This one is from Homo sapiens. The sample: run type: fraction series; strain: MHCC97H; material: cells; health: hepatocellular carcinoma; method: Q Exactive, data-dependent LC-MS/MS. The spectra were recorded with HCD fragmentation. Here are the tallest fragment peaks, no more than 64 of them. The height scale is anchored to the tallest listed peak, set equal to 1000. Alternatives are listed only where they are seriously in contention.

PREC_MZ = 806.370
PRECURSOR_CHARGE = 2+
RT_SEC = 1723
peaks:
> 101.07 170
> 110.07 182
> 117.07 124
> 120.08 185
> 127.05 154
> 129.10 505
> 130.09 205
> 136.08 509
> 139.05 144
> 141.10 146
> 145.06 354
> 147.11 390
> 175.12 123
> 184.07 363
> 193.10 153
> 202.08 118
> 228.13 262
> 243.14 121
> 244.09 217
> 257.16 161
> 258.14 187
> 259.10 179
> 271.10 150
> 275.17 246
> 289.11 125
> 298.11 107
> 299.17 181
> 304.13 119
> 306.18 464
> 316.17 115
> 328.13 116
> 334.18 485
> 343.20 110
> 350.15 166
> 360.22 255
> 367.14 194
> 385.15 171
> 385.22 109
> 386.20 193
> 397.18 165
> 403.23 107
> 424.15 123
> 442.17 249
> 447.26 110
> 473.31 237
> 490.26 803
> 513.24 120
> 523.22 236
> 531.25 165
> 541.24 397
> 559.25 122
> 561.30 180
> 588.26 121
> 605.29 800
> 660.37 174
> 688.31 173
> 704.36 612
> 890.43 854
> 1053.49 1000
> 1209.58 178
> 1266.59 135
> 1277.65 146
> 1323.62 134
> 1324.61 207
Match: GSGSGGGVYWVDSQQK
Assignment confidence: near certain
PTMs: none | Monoisotopic mass: 1610.7325 Da | Matched intensity: 66% | Cleavages seen: 13 of 15 | Source protein: Exosome complex component RRP40 (EXOSC3, Q9NQT5)
Fragment ions: y8 = 1053.49, y7 = 890.43, y4 = 490.26, y5 = 605.29, y6 = 704.36, Imm-Y = 136.08, y1-H2O = 129.10, b8-H2O = 541.24, y1 = 147.11, b3-H2O = 184.07, b2 = 145.06, b7-H2O = 442.17, y2 = 275.17, y1-NH3 = 130.09, y3-NH3 = 386.20, y2-NH3 = 258.14, int GSGG = 259.10, y10 = 1209.58, b6-H2O = 385.15, Imm-Q = 101.07, int YW = 350.15, a8 = 531.25, y2-H2O = 257.16, b2-H2O = 127.05, b4-H2O = 271.10, y11 = 1266.59, y12 = 1323.62, b4 = 289.11, a2 = 117.07, b8 = 559.25, y5-NH3 = 588.26, b3 = 202.08, b5-H2O = 328.13, y3-H2O = 385.22, y3 = 403.23